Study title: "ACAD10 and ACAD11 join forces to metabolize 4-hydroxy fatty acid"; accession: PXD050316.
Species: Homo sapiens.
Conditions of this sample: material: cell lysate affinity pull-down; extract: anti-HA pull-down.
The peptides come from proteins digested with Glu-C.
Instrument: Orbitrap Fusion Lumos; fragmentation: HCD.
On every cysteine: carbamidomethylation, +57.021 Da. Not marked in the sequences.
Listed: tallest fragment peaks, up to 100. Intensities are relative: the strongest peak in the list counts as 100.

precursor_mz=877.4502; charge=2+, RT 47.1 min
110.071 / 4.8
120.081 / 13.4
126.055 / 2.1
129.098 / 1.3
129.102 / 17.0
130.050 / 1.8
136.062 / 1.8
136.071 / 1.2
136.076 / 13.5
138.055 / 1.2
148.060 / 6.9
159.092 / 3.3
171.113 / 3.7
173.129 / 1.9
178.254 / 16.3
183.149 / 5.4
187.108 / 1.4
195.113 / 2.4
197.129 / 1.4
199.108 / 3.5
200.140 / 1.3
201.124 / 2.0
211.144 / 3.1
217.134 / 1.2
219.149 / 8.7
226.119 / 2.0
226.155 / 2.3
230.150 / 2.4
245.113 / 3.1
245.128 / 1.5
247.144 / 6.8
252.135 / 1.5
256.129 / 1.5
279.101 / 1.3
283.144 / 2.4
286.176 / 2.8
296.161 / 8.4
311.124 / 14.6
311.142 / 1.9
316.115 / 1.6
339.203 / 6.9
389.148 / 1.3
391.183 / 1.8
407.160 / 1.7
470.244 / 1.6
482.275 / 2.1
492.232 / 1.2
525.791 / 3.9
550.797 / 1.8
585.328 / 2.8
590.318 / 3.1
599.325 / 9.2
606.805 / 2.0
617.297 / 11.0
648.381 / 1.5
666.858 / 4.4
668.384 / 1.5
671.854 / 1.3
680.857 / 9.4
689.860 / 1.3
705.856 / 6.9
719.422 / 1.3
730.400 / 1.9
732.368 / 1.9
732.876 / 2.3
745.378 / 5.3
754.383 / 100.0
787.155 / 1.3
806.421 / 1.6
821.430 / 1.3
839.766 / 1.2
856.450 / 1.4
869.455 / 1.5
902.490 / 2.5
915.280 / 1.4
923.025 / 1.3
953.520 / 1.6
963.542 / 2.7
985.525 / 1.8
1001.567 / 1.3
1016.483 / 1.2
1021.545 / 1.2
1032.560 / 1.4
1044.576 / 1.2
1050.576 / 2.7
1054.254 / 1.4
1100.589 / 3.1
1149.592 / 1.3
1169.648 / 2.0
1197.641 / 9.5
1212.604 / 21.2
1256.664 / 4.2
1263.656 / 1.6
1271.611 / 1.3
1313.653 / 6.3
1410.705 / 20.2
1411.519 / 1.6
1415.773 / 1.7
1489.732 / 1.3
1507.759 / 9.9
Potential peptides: {"VFPPTPVRPAFSFYE": "99%"}
Cleavages seen: 7 of 14; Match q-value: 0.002; Protein: Nucleolar protein 6 (NOL6, Q9H6R4); Organism: Homo sapiens; Residues whose order the peaks leave open: V1-F2, P6-V7, R8-F13
Fragment matches: 148.06 -> y1, 311.12 -> y2, 1016.48 -> y8, 1212.60 -> y10, 606.81 -> y10++, 1313.65 -> y11, 1410.71 -> y12, 705.86 -> y12++, 1507.76 -> y13, 754.38 -> y13++, 247.14 -> b2, 130.05 -> y1-H2O, 745.38 -> y13-H2O++, 219.15 -> a2, 171.11 -> internal PT-CO, 195.11 -> internal PP, 197.13 -> internal PV, 199.11 -> internal PT, 217.13 -> internal FP-CO, 245.13 -> internal FP, 283.14 -> internal FY-CO, 296.16 -> internal PPT, 311.14 -> internal FY, 648.38 -> internal PPTPVR, 668.38 -> internal PVRPAF, 120.08 -> Imm-F, 136.08 -> Imm-Y